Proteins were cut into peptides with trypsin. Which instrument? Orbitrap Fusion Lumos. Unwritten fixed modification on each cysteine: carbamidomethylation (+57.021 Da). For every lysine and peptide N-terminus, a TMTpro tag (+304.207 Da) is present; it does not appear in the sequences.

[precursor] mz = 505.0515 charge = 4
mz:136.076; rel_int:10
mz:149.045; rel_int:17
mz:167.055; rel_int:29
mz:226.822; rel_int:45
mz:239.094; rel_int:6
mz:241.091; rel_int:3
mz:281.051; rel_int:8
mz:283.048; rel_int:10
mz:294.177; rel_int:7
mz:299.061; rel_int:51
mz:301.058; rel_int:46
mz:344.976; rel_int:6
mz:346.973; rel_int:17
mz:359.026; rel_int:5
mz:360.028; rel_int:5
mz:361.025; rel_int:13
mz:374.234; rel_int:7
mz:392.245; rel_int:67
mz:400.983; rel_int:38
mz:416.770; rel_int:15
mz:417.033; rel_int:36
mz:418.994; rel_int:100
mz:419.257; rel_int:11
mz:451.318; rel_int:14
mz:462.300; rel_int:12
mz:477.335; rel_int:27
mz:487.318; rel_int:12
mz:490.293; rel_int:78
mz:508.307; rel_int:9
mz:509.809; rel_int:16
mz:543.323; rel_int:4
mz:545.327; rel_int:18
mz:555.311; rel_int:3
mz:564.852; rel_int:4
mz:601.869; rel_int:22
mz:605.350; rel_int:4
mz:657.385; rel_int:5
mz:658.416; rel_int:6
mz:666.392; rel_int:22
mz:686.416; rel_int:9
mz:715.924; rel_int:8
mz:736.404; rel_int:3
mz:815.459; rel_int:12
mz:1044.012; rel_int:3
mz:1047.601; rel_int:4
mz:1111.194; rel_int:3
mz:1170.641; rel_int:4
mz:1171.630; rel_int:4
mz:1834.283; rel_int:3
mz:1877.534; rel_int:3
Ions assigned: 490.293 = b3, 601.869 = y7++, 666.392 = y8++, 545.327 = y6++, 509.809 = y5++, 416.770 = y4++, 462.300 = a3, 815.459 = b6, 419.257 = b2, 686.416 = b5, 715.924 = y9++, 658.416 = a5, 657.385 = y8-H2O++
Possible sequences:
1) GGAPVEIAWPQKR	0.99
Mods: only the fixed ones
Precursor mass error: +0.2 ppm
Explained intensity: 27%
Bond coverage: 8 of 12
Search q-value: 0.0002
Residues the ladder does not order: G1-G2, P10-R13